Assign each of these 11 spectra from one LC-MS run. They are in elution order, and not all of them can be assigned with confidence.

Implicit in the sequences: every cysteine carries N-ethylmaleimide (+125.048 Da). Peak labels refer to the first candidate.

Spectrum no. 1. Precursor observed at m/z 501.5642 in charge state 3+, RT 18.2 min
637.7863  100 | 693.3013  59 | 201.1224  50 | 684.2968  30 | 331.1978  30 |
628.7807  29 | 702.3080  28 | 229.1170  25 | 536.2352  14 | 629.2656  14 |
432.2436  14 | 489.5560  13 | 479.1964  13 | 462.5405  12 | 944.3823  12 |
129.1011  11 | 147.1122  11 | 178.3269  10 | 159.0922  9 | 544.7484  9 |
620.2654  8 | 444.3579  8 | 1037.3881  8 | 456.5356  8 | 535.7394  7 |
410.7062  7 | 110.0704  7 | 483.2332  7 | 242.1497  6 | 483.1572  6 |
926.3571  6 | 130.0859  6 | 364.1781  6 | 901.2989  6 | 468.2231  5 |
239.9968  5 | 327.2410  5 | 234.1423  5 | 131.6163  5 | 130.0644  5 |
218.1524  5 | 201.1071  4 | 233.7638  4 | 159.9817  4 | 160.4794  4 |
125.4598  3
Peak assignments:
147.11,y1
234.14,y2
331.20,y3
432.24,y4
410.71,y8^2
468.22,y9^2
544.75,y10^2
637.79,y11^2
702.31,y12^2
229.12,b2
129.10,y1-H2O
130.09,y1-NH3
535.74,y10-H2O^2
536.24,y10-NH3^2
628.78,y11-H2O^2
629.27,y11-NH3^2
693.30,y12-H2O^2
201.12,a2
110.07,immonium H
159.09,immonium W
Leading candidate: VEWH[+15.9949]DGGHHTPSK (0.65) or VEW[+15.9949]HDGGHHTPSK (0.05)
Observed mass: 1501.671 Da

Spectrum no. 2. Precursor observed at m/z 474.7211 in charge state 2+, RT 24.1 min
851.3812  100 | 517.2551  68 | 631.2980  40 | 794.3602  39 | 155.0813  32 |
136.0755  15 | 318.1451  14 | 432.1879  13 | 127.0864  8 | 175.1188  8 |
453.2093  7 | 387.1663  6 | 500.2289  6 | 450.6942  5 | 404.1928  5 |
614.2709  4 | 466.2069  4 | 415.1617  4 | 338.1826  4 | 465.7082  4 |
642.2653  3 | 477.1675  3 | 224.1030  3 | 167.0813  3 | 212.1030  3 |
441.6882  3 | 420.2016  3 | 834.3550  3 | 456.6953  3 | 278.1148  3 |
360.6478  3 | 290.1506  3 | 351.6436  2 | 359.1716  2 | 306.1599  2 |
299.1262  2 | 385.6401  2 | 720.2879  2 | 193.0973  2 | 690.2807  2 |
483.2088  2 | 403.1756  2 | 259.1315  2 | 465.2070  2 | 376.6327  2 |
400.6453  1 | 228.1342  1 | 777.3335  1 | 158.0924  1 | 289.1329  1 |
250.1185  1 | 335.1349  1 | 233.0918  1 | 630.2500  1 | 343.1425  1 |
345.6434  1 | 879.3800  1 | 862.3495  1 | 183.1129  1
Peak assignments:
175.12,y1
306.16,y2
420.20,y3
517.26,y4
259.13,y4^2
631.30,y5
794.36,y6
851.38,y7
155.08,b2
318.15,b3
432.19,b4
158.09,y1-NH3
289.13,y2-NH3
403.18,y3-NH3
500.23,y4-NH3
614.27,y5-NH3
777.33,y6-NH3
834.36,y7-NH3
415.16,b4-NH3
127.09,a2
290.15,a3
404.19,a4
466.21,precursor-NH3^2
212.10,int. NP
250.12,int. YN-CO
278.11,int. YN
335.13,int. GYN
343.14,int. PNM
136.08,immonium Y
Leading candidate: PGYNPNMR (0.99)
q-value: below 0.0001
Observed mass: 947.428 Da
Cleavage: one end was not made by the enzyme
Stretches of unproven order: none

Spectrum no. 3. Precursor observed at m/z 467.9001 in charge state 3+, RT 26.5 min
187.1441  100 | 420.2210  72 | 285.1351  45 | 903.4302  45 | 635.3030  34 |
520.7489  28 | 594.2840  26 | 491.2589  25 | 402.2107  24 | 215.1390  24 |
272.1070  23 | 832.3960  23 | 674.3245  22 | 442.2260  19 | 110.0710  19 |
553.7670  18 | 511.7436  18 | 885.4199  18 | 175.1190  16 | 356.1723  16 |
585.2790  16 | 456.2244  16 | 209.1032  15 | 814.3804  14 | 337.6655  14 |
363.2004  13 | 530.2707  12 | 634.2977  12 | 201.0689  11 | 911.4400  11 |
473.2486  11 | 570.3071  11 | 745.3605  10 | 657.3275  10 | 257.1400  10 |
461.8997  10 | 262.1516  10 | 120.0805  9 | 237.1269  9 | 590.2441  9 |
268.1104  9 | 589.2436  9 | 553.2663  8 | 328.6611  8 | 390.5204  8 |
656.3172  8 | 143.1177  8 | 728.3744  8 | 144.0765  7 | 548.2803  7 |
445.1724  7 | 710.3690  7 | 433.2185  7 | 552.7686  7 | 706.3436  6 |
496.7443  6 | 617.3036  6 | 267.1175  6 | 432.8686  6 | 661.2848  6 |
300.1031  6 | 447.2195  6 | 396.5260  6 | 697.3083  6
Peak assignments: none made
Leading candidate: not identified
Observed mass: 1400.678 Da

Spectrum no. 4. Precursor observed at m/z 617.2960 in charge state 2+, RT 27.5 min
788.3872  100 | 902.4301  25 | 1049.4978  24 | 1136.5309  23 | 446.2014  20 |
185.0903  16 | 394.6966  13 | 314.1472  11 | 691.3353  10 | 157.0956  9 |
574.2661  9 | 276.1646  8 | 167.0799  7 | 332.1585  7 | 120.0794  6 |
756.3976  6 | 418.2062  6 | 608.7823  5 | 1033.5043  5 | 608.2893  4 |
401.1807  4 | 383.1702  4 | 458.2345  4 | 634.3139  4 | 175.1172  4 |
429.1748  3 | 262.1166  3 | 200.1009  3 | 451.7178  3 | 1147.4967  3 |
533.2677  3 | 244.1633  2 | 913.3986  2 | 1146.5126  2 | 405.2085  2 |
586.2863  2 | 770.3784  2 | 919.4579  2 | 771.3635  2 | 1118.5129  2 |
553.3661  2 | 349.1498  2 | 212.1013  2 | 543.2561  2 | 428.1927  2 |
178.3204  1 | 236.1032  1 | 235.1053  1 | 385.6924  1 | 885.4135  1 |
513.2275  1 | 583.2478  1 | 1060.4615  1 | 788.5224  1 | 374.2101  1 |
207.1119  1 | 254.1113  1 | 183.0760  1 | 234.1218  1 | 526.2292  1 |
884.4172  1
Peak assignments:
175.12,y1
276.16,y2
405.21,y3
533.27,y4
634.31,y5
691.34,y6
788.39,y7
394.70,y7^2
902.43,y8
451.72,y8^2
1049.50,y9
1136.53,y10
185.09,b2
332.16,b3
446.20,b4
543.26,b5
770.38,y7-H2O
771.36,y7-NH3
385.69,y7-H2O^2
884.42,y8-H2O
1118.51,y10-H2O
167.08,b2-H2O
314.15,b3-H2O
428.19,b4-H2O
429.17,b4-NH3
526.23,b5-NH3
583.25,b6-NH3
157.10,a2
418.21,a4
608.29,precursor-H2O^2
608.78,precursor-NH3^2
207.11,int. SF-CO
212.10,int. NP
234.12,int. FN-CO
235.11,int. SF
262.12,int. FN
349.15,int. SFN
513.23,int. PGTQE
120.08,immonium F
Leading candidate: PSFNPGTQETR (0.99)
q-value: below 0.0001
Observed mass: 1232.577 Da
Cleavage: one end was not made by the enzyme
Stretches of unproven order: none

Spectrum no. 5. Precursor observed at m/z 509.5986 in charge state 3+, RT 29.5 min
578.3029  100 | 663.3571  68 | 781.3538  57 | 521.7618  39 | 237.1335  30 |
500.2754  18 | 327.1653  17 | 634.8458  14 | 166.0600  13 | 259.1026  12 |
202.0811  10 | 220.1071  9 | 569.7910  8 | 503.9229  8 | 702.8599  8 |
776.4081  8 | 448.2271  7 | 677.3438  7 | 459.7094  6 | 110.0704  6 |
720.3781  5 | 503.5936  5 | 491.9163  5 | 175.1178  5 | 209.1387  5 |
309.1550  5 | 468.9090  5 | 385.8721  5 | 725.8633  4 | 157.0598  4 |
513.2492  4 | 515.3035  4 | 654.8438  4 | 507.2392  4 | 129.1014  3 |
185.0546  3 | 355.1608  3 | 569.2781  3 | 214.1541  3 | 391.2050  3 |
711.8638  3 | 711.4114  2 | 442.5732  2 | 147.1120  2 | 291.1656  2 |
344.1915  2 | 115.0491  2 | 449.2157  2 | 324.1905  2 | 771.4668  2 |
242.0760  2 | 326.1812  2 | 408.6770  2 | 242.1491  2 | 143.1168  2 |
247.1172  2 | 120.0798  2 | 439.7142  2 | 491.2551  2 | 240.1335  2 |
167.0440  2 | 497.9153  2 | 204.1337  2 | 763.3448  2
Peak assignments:
175.12,y1
515.30,y4
391.21,y6^2
448.23,y7^2
521.76,y8^2
578.30,y9^2
634.85,y10^2
663.36,y11^2
442.57,y11^3
720.38,y12^2
202.08,b2
259.10,b3
439.71,y7-NH3^2
513.25,y8-NH3^2
569.79,y9-NH3^2
654.84,y11-NH3^2
711.86,y12-NH3^2
185.05,b2-NH3
242.08,b3-NH3
355.16,b4-NH3
503.59,precursor-H2O^3
503.92,precursor-NH3^3
110.07,immonium H
120.08,immonium F
Leading candidate: SNGILFNHESPRR (0.99)
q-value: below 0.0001
Observed mass: 1525.774 Da
Cleavage: one end was not made by the enzyme
Stretches of unproven order: H8-E9, S10-R12

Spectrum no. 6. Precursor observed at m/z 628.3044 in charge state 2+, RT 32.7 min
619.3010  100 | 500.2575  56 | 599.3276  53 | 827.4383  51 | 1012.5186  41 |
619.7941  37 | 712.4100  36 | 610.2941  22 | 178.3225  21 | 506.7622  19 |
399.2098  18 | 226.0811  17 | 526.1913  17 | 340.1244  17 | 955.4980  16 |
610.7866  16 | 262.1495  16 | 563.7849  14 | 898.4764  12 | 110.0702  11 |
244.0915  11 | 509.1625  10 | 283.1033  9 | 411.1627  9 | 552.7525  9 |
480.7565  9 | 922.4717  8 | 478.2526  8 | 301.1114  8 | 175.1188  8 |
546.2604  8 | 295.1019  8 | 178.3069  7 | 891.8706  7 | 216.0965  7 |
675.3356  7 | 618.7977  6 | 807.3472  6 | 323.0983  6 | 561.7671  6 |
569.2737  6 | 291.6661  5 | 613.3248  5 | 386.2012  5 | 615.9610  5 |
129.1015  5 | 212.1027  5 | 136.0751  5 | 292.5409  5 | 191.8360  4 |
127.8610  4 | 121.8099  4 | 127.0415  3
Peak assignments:
175.12,y1
262.15,y2
399.21,y3
500.26,y4
599.33,y5
712.41,y6
827.44,y7
898.48,y8
955.50,y9
478.25,y9^2
1012.52,y10
506.76,y10^2
563.78,y11^2
244.09,b2
301.11,b3
226.08,b2-H2O
283.10,b3-H2O
340.12,b4-H2O
411.16,b5-H2O
526.19,b6-H2O
216.10,a2
619.30,precursor-H2O^2
619.79,precursor-NH3^2
110.07,immonium H
Leading candidate: ENGGADIVTHSR (0.99)
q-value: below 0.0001
Observed mass: 1254.594 Da
Cleavage: one end was not made by the enzyme
Stretches of unproven order: none

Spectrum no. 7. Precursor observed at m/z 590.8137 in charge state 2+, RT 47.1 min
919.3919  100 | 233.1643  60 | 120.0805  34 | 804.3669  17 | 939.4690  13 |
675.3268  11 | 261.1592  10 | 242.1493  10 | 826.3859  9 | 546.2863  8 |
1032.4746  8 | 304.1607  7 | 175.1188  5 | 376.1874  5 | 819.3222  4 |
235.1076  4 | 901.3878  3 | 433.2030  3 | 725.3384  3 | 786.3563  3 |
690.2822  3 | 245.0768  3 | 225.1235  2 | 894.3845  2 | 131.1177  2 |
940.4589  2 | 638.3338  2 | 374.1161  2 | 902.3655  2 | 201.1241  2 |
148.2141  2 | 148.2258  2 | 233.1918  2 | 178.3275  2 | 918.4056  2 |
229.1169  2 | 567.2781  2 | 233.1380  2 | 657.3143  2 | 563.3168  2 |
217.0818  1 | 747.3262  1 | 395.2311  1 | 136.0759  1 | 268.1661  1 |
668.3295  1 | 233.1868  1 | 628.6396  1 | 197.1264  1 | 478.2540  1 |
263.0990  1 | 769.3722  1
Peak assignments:
395.23,y3
567.28,y5
668.33,y6
725.34,y7
826.39,y8
939.47,y9
242.15,b2
225.12,b2-NH3
769.37,b8-NH3
120.08,immonium F
Leading candidate: IQITGTGDFTK (0.90)
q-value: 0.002
Observed mass: 1179.613 Da
Cleavage: one end was not made by the enzyme
Stretches of unproven order: I1-Q2, G7-D8, F9-K11

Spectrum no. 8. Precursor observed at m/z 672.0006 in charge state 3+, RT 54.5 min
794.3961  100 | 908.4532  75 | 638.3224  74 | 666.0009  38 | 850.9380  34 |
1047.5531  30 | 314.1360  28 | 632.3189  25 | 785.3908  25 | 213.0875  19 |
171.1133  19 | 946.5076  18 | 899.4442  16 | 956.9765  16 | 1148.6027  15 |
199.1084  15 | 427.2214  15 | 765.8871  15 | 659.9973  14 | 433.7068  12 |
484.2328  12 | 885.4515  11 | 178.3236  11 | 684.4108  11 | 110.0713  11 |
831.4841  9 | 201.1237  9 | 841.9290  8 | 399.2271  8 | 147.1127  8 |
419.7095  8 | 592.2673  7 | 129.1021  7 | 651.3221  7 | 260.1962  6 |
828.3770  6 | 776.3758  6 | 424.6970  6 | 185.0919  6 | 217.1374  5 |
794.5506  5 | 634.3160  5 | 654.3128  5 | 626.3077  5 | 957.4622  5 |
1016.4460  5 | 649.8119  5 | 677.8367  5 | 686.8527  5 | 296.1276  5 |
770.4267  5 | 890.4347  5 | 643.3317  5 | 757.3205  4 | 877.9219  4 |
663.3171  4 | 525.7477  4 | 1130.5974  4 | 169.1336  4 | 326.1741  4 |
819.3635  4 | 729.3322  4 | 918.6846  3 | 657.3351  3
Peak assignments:
147.11,y1
260.20,y2
684.41,y6
831.48,y7
946.51,y8
1047.55,y9
1148.60,y10
643.33,y11^2
686.85,y12^2
765.89,y14^2
794.40,y15^2
850.94,y16^2
908.45,y17^2
956.98,y18^2
638.32,y18^3
199.11,b2
314.14,b3
427.22,b4
433.71,b9^2
484.23,b10^2
592.27,b12^2
828.38,b16^2
877.92,b17^2
129.10,y1-H2O
1130.60,y10-H2O
677.84,y12-H2O^2
785.39,y15-H2O^2
841.93,y16-H2O^2
899.44,y17-H2O^2
296.13,b3-H2O
424.70,b9-H2O^2
525.75,b11-H2O^2
819.36,b16-H2O^2
171.11,a2
399.23,a4
666.00,precursor-H2O^3
185.09,int. PD-CO
213.09,int. PD
326.17,int. PDL
110.07,immonium H
Leading candidate: TPDLGGTSHTTDFTH[+15.9949]AVIK (0.70)
Observed mass: 2012.980 Da

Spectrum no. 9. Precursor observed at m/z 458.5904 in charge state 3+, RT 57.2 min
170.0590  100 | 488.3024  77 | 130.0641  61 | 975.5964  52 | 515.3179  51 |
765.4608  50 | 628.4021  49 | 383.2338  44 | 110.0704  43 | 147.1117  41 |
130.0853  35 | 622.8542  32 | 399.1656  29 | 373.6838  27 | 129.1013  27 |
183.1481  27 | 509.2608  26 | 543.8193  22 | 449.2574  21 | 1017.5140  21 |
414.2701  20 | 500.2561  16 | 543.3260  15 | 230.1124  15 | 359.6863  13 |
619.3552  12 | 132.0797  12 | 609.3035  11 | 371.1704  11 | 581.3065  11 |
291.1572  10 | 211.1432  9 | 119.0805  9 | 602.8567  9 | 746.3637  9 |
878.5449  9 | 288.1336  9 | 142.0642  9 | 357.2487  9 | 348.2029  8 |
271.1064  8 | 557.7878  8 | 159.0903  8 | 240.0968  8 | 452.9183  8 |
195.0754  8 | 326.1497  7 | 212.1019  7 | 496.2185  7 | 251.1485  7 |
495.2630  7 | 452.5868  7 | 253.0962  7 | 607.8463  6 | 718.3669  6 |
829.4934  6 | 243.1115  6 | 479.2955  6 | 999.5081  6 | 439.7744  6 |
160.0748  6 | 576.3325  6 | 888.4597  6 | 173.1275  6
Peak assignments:
147.11,y1
357.25,y3
414.27,y4
515.32,y5
628.40,y6
765.46,y7
383.23,y7^2
878.54,y8
439.77,y8^2
975.60,y9
488.30,y9^2
543.82,y10^2
288.13,b2
399.17,b3
496.22,b4
609.30,b5
746.36,b6
373.68,b6^2
1017.51,b9
509.26,b9^2
557.79,b10^2
129.10,y1-H2O
130.09,y1-NH3
479.30,y9-H2O^2
999.51,b9-H2O
500.26,b9-H2O^2
371.17,a3
581.31,a5
718.37,a6
452.59,precursor-H2O^3
452.92,precursor-NH3^3
183.15,int. PI-CO
211.14,int. PI
251.15,int. IH
348.20,int. PIH
619.36,int. PIHLTG
110.07,immonium H
159.09,immonium W
Leading candidate: WTQ[-17.0265]PIHLTGPLK (0.75)
Observed mass: 1372.749 Da

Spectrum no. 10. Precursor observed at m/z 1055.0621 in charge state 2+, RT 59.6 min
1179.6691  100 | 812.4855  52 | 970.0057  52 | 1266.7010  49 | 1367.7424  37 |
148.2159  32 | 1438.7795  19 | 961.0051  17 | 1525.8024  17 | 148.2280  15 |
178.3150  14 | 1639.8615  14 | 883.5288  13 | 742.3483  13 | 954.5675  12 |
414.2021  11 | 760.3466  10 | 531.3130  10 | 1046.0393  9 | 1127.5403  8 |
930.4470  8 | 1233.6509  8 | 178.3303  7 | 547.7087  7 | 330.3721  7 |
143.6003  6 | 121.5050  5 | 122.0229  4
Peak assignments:
531.31,y5
812.49,y8
883.53,y9
954.57,y10
1179.67,y12
1266.70,y13
1367.74,y14
1438.78,y15
1525.80,y16
1639.86,y17
970.01,y20^2
930.45,b10
961.01,y20-H2O^2
1046.04,precursor-H2O^2
Leading candidate: GLPTTNSATSPQAAPALEGVVK (0.99)
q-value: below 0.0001
Observed mass: 2108.110 Da
Cleavage: one end was not made by the enzyme
Stretches of unproven order: G1-L2, P3-T5, P11-Q12, P15-L17, E18-K22

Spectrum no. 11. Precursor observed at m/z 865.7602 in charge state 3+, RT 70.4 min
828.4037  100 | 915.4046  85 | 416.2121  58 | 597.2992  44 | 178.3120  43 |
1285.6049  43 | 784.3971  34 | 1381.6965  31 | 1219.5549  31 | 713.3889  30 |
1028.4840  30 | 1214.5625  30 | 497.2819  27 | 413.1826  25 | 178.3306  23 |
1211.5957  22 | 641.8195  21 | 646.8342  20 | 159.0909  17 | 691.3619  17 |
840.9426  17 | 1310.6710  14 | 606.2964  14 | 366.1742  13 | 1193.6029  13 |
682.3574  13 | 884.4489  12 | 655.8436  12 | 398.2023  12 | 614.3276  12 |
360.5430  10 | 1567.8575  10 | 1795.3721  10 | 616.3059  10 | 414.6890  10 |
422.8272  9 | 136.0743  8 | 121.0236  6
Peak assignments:
416.21,y4
616.31,y6
414.69,y8^2
915.40,y9
1028.48,y10
1214.56,y11
1285.60,y12
614.33,b6
713.39,b7
1211.60,b12
606.30,b12^2
1310.67,b13
655.84,b13^2
1381.70,b14
691.36,b14^2
784.40,b15^2
840.94,b16^2
884.45,b17^2
398.20,y4-H2O
597.30,b6-NH3
1193.60,b12-H2O
646.83,b13-H2O^2
682.36,b14-H2O^2
159.09,immonium W
Leading candidate: RDGSVVVDPQGTVAWLSPDAEPN[+0.9840]GK (0.80)
Observed mass: 2594.259 Da

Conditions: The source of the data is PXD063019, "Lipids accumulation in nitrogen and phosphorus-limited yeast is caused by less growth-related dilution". The study's record names Yarrowia lipolytica and Rhodotorula toruloides. Cryomilled cells lysed in SDS, reduced, NEM-alkylated, methanol-chloroform precipitated, UPS2 spiked, LysC/trypsin digested, medium-pH reverse-phase fractionated into 24 fractions; label-free DDA on nLC-1200 with Orbitrap Fusion Lumos, 90-min gradient. Sample conditions: strain: IFO0880; material: cells; method: label-free data-dependent acquisition, Orbitrap Fusion Lumos. enzyme=trypsin. Fragmentation mode: HCD.